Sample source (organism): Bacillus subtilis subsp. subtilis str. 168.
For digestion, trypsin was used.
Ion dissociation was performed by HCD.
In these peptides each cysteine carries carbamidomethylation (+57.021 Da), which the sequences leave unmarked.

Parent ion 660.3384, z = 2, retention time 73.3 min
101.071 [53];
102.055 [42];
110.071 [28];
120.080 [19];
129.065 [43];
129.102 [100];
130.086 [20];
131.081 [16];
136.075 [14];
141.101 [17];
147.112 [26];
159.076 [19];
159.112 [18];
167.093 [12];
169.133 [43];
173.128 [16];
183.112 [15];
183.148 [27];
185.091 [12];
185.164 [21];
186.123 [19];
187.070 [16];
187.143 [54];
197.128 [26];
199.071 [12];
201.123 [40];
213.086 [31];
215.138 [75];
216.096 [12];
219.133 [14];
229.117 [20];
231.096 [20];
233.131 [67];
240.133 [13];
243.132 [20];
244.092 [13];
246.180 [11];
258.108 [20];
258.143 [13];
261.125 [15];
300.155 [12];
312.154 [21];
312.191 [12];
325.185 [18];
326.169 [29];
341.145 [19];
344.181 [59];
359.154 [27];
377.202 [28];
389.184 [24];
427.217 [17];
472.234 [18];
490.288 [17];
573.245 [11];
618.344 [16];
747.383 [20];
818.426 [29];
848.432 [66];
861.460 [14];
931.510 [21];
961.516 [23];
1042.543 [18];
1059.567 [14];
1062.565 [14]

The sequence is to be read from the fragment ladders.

For precursor m/z 660.3384 and charge 2+: neutral mass 1318.662 Da.

y series, reading in from the C-terminus, initial value water plus a proton (19.018):
y1 147.112: +128.094 = K
y3 377.202: +230.090 = tentatively E + T, or M + V, order unknown
y4 490.288: +113.086 = L/I
y5 618.344: +128.056 = Q
y6 747.383: +129.039 = E
y7 848.432: +101.049 = T
y8 961.516: +113.084 = L/I
y9 1062.565: +101.049 = T
Last y ion to whole peptide (MH+): 257.10 = tentatively A + W, or E + Q, order unknown

Series: b; read from: N-terminus; start: a proton (1.007):
b(n) 129.065: +128.058 = tentatively Q, or A + G, order unknown
b(n) 258.108: +129.043 = E
b(n) 359.154: +101.046 = T
b(n) 472.234: +113.080 = L/I

What the steps support is <128.058>ETLTEQL<230.090>K; they leave the rest open. Leu and Ile weigh the same, so both are written L.

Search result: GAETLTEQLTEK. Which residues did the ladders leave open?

The gap of 128.058 is GA, calculated 128.059.
The gap of 230.090 is TE, calculated 230.090.
Whole peptide: calculated 1318.662 Da, measured 1318.662.

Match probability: 0.99
Peak labels:
147.112	y1
377.202	y3
490.288	y4
618.344	y5
747.383	y6
848.432	y7
961.516	y8
1062.565	y9
129.065	b2
258.108	b3
359.154	b4
472.234	b5
129.102	y1-H2O
130.086	y1-NH3
258.143	y2-H2O
341.145	b4-H2O
101.071	a2
326.169	ETL-H2O internal
344.181	ETL internal
102.055	Imm-E